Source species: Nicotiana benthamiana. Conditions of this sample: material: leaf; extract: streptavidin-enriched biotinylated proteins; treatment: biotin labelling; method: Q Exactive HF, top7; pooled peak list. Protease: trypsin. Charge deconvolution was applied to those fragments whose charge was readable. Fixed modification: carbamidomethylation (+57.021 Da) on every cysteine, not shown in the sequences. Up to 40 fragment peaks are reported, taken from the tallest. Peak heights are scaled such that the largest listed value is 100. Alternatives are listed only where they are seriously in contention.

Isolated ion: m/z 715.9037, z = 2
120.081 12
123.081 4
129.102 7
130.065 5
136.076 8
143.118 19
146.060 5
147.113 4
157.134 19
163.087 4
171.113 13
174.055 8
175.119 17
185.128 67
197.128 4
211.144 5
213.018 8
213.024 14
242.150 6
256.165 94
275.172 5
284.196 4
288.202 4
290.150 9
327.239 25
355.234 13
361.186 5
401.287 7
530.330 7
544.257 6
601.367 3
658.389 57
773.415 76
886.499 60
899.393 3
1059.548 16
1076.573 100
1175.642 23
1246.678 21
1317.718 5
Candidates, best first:
#1 IAAVW[Trp->Kynurenin]LDGAELLR: 85%
Formula: C65H107N17O19; Mass error: -0.0 ppm
Peak assignments: y1 (175.119) | y2 (288.202) | y3 (401.287) | y4 (530.330) | y5 (601.367) | y8 (886.499) | y9 (1076.573) | y10 (1175.642) | y11 (1246.678) | y12 (1317.718) | b2 (185.128) | b3 (256.165) | b4 (355.234) | b6 (658.389) | b7 (773.415) | y9-NH3 (1059.548) | a2 (157.134) | a4 (327.239) | internal-AV-CO (143.118) | internal-AV (171.113) | internal-AAV (242.150) | internal-VW[Trp->Kynurenin] (290.150) | internal-AVW[Trp->Kynurenin] (361.186)